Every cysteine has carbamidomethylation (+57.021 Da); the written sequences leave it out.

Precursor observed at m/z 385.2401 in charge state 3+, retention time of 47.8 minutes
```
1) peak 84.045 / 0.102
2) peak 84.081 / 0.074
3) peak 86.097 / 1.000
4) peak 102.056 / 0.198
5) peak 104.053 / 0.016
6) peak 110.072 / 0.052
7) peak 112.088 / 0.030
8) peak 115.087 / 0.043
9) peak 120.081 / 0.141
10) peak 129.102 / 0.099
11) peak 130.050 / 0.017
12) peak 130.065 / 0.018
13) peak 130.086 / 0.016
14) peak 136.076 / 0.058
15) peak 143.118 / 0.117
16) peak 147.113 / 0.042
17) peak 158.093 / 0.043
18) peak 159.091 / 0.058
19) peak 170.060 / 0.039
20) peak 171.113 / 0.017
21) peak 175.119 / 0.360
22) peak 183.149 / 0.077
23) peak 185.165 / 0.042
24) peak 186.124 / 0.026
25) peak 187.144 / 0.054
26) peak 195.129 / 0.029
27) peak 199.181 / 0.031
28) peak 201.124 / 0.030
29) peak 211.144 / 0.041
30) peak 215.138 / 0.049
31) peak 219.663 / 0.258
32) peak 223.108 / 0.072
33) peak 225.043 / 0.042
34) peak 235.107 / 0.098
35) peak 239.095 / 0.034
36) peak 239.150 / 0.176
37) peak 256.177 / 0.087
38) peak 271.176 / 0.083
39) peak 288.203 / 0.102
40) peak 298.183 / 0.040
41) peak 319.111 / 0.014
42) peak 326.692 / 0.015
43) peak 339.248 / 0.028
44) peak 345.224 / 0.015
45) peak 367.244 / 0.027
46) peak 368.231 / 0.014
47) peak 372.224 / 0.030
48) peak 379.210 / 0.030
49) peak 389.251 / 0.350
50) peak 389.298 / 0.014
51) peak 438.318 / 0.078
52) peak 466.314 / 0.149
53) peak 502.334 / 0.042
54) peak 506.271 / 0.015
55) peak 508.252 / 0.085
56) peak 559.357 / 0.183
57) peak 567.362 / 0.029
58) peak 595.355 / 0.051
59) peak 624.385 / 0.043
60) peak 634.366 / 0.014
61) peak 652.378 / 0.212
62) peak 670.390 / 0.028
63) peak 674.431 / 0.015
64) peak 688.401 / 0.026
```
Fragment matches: 175.119 [y1 +R], 288.203 [y2 +L], 389.251 [y3 +T], 195.129 [y3 2+], 502.334 [y4 +L], 559.357 [y5 +G], 688.401 [y6 +E], 256.177 [b2 +VR], 466.314 [b4 +PL], 595.355 [b5 +E], 298.183 [b5 2+], 652.378 [b6 +G], 326.692 [b6 2+], 158.093 [y1-NH3], 271.176 [y2-NH3], 372.224 [y3-NH3], 186.124 [y3-H2O 2+], 670.390 [y6-H2O], 239.150 [b2-NH3], 120.081 [b2-NH3 2+], 634.366 [b6-H2O], 438.318 [a4], 567.362 [a5], 624.385 [a6], 143.118 [int GL-CO], 171.113 [int GL], 183.149 [int PL-CO], 187.144 [int LT-CO], 211.144 [int PL], 215.138 [int LT], 367.244 [int RPL], 84.045 [immonium E-H2O], 86.097 [immonium L/I], 102.056 [immonium E], 112.088 [immonium R-NH3]
Best candidate: VRPLEGLTLR
Estimated confidence: 99%
Calculated mass: 1152.6979 Da
Precursor mass error: +0.5 ppm
Cleavages seen: 7 of 9
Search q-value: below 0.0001
From protein: TonB dependent receptor (MXAN_6716, Q1CXP0)
Location: 517-526
Protein's organism: Myxococcus xanthus
Measured neutral mass: 1152.698 Da

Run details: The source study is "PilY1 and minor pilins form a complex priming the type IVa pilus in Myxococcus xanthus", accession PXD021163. Sample organism: Myxococcus xanthus DK 1622. Experimental condition: strain: DK1622 derivative. Digestion was done with trypsin. Instrument: Q Exactive.